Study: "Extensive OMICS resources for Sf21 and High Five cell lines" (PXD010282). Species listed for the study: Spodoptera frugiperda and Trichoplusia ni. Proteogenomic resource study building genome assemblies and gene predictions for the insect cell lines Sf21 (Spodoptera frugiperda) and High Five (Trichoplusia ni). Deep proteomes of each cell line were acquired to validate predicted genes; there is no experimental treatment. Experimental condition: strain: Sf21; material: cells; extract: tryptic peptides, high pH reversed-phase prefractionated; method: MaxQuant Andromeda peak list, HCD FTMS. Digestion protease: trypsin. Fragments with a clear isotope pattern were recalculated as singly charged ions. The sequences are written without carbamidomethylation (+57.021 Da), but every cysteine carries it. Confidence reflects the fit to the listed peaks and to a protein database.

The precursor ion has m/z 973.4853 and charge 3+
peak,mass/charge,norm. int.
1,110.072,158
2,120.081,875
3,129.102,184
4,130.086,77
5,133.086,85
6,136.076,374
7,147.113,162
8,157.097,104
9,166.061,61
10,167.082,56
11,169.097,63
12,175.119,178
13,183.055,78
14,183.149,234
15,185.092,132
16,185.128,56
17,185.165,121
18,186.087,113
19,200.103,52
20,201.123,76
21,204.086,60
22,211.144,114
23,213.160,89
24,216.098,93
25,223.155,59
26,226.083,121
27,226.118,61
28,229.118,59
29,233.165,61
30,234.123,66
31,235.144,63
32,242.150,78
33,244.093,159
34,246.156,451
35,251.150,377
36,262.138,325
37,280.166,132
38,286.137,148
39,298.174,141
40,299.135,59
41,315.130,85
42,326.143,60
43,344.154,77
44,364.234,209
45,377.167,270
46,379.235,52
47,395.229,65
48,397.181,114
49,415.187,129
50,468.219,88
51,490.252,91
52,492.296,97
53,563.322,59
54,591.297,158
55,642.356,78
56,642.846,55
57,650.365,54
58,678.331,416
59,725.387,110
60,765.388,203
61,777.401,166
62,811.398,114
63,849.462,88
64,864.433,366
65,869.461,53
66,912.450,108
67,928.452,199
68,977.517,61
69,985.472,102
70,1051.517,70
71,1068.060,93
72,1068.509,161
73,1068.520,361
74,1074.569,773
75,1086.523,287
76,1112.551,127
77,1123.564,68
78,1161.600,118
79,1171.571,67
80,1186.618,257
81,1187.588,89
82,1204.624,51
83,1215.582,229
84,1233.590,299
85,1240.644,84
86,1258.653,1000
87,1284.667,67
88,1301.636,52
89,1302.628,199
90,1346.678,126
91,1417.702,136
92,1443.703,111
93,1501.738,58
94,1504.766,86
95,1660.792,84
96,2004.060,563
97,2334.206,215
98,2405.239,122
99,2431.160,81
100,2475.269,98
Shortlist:
* LHLQGTDYGTFLANEPSPLSVSTIDDK	confident, 99%
Formula: C129H200N32O45
Mass error: -0.2 ppm
Bond coverage: 23 of 26
Measured neutral mass: 2917.434 Da
Peak labels:
- imm H, 110.072
- imm F, 120.081
- y1-H2O, 129.102
- y1-NH3, 130.086
- imm Y, 136.076
- y1, 147.113
- internal PS-CO, 157.097
- internal PS-H2O, 167.082
- internal PL-CO, 183.149
- internal PS, 185.092
- internal LA, 185.128
- internal QG, 186.087
- internal LS, 201.123
- internal PL, 211.144
- internal NE-CO, 216.098
- a2, 223.155
- internal NE-H2O, 226.083
- internal ID, 229.118
- internal LQ, 242.150
- internal NE, 244.093
- b2, 251.150
- y2, 262.138
- internal SPL-H2O, 280.166
- internal SPL, 298.174
- internal ANE, 315.130
- b3, 364.234
- y3, 377.167
- internal PSPL, 395.229
- y4, 490.252
- b4, 492.296
- y5, 591.297
- b6, 650.365
- y6, 678.331
- b7, 765.388
- y7, 777.401
- y8, 864.433
- b8, 928.452
- y9, 977.517
- b9, 985.472
- b10-H2O, 1068.509
- y20-H2O^2, 1068.520
- y10, 1074.569
- b10, 1086.523
- b21-NH3^2, 1112.551
- y11, 1161.600
- b11-H2O, 1215.582
- b11, 1233.590
- y12-H2O, 1240.644
- y12, 1258.653
- b12, 1346.678
- b13, 1417.702
- y14, 1501.738
- b15, 1660.792